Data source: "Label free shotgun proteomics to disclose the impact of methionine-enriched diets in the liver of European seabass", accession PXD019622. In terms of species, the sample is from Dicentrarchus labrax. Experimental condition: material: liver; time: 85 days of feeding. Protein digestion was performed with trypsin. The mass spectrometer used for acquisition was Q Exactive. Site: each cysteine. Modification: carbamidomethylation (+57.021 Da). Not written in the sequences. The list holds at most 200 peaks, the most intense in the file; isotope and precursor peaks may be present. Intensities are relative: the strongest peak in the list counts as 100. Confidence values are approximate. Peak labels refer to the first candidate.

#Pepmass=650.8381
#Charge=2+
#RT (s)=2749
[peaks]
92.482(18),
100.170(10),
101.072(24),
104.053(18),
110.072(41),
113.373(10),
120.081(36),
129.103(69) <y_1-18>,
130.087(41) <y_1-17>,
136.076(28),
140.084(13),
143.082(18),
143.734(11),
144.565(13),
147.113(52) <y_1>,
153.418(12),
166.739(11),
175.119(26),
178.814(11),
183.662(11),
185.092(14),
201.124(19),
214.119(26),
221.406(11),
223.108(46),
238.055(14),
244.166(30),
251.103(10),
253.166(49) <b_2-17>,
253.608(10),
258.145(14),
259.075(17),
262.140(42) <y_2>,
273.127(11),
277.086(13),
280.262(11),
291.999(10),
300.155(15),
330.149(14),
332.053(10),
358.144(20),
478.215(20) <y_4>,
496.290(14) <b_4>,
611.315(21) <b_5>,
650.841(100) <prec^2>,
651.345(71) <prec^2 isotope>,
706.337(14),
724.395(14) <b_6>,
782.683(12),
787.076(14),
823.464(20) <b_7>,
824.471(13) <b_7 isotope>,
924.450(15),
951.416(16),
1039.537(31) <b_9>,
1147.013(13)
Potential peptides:
- LRPEDIVSEDK (prob. 99%)
Mods: none | Elemental formula: C55H93N15O21 | Monoisotopic mass: 1299.6670 Da | Precursor mass error: -4.1 ppm | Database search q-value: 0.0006 | Precursor neutral mass: 1299.662 Da | Stretches of unproven order: L1-E4, S8-E9